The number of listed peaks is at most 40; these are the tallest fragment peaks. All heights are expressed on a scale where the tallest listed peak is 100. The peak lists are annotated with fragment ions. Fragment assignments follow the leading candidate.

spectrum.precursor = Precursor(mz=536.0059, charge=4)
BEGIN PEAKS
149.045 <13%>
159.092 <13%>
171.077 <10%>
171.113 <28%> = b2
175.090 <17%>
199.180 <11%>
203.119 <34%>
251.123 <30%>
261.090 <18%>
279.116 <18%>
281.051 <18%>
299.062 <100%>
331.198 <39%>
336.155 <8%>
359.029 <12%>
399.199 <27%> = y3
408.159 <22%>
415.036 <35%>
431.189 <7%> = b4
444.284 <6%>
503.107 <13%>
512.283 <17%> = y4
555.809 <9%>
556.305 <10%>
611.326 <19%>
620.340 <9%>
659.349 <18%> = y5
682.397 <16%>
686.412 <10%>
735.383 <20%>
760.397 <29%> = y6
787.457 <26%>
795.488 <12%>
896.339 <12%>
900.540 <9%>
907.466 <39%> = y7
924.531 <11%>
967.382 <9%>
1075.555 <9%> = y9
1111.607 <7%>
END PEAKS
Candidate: VAMEDYKDNPAFTFLHDK, probability 90%
PTMs: none; Molecular formula: C97H141N23O30S; Monoisotopic mass: 2139.9935 Da; Error: +0.4 ppm; Intensity explained: 23%; Bond coverage: 8 of 17; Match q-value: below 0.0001; Protein match: SURP and G-patch domain-containing protein 1 (Sugp1, Q8CH02); Stretches of unproven order: V1-A2, M3-E4, D5-N9, P10-A11, H16-K18

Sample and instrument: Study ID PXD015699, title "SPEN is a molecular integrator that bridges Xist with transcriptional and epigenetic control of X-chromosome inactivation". Taxon: Mus musculus. The enzyme used for digestion was trypsin. Spectra were recorded on Q Exactive HF-X using HCD fragmentation.